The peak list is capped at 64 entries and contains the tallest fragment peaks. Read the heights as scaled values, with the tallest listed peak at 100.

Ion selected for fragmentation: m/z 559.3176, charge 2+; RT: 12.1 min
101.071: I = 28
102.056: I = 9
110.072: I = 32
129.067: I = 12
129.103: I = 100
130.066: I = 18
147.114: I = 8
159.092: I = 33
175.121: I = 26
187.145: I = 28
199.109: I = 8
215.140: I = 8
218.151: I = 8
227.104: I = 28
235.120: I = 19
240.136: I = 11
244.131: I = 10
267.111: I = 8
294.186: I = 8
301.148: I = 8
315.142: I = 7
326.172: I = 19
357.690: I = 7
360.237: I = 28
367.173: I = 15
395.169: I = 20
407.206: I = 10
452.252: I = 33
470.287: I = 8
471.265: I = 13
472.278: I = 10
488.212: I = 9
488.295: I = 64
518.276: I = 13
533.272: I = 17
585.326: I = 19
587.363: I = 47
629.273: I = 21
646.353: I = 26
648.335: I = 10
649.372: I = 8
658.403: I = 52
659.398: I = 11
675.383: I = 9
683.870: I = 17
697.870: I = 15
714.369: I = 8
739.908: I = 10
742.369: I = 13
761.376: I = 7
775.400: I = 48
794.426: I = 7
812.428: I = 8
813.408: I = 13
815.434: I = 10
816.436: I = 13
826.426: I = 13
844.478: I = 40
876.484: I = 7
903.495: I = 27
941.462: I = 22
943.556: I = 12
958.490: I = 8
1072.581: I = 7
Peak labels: 175.121 y1 +R | 533.272 y5 | 646.353 y6 +L | 775.400 y7 +E | 903.495 y8 +K | 452.252 y8++ | 215.140 b2 +TL | 472.278 b4 +KE | 187.145 a2 | 102.056 imm. E
Rank 1: TLKELAEASR, almost certain, 99%
Mods: none
Monoisotopic mass: 1116.6139 Da
Precursor error: +6.0 ppm
Explained intensity: 19%
Protein match: Glutamate--tRNA ligase (gltX, A0A8S0XXG8)
Location: 374-383
Taxon: Acididesulfobacillus acetoxydans
Measured neutral mass: 1116.621 Da
Probably co-isolated: GAEHPHLAQKPEVWAVQGKR, 4+, precursor 560.31. Ions: 129.067 b2 | 360.237 y3 | 395.169 b4 | 488.295 y4 | 587.363 y5 | 658.403 y6 | 742.369 b7 | 813.408 b8 | 941.462 b9 | 943.556 y8

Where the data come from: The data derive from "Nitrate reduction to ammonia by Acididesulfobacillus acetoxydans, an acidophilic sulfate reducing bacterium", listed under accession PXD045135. Sample from Acididesulfobacillus acetoxydans. The sample: strain: DSM 29876; material: cells; medium: anoxic basal medium with glycerol and yeast extract; time: mid-exponential phase; treatment: sulfate as electron acceptor (20 mM sulfate). The proteins underwent trypsin digestion. The fragmentation method was HCD, and the measurements were made on Orbitrap Exploris 480.